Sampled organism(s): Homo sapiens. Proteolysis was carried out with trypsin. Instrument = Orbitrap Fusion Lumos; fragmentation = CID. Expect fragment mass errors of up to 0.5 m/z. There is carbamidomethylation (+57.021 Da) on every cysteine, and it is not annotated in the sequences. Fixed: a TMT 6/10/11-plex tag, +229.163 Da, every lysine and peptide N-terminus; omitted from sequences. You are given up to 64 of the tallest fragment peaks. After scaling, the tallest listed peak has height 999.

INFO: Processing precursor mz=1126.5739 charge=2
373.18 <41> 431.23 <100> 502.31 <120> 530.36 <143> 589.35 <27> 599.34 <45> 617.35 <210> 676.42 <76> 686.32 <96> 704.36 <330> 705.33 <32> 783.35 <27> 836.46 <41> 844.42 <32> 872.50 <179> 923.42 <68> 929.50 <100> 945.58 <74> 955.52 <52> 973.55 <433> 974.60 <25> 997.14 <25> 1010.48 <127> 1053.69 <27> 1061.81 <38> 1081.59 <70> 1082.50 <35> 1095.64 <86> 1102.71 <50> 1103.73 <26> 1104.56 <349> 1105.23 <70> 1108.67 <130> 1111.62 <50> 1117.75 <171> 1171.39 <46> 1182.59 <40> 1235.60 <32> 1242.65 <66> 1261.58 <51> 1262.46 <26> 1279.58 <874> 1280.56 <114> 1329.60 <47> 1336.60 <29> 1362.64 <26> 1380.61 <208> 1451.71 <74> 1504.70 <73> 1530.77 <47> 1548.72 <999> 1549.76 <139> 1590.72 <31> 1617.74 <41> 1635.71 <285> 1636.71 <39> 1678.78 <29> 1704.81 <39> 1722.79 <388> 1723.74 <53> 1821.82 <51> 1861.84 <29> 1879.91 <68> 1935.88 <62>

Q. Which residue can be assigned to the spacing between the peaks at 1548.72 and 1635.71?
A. The two peaks differ by 86.99; this matches serine (S), residue mass 87.03.

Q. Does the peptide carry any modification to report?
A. No.

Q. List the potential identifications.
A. {"SNVSSPATPTASSSSSTTPTR": "99%"}

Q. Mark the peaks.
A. {"1548.72": "y16", "1279.58": "y13", "973.55": "b8", "1722.79": "y18", "704.36": "b5", "1635.71": "y17", "617.35": "b4", "1380.61": "y14", "872.50": "b7", "1117.75": "p-H2O(2+)", "530.36": "b3", "1549.76": "y16+i", "1010.48": "y10", "502.31": "a3", "1280.56": "y13+i", "431.23": "b2", "686.32": "b5-H2O", "676.42": "a5", "945.58": "a8", "1451.71": "y15", "1081.59": "y11", "1879.91": "b18", "923.42": "y9", "1242.65": "b11", "1935.88": "y20", "1723.74": "y18+i", "955.52": "b8-H2O", "1261.58": "y13-H2O", "1821.82": "y19", "1530.77": "y16-H2O", "1329.60": "b12", "599.34": "b4-H2O", "373.18": "y3", "1617.74": "y17-H2O", "836.46": "y8", "1182.59": "y12", "1704.81": "y18-H2O", "1636.71": "y17+i", "1082.50": "y11+i", "705.33": "b5+i", "844.42": "a7", "1590.72": "b15", "1861.84": "b18-H2O", "589.35": "a4", "783.35": "b6-H2O", "1362.64": "y14-H2O", "1262.46": "y13-H2O+i", "974.60": "b8+i"}

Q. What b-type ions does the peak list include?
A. b2, b3, b4, b5, b7, b8, b11, b12, b15 and b18.

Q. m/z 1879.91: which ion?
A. m/z: 1879.91 | Ion: b18 | Description: the first 18 residues (SNVSSPATPTASSSSSTT), charge 1+

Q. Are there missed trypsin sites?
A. No site was missed.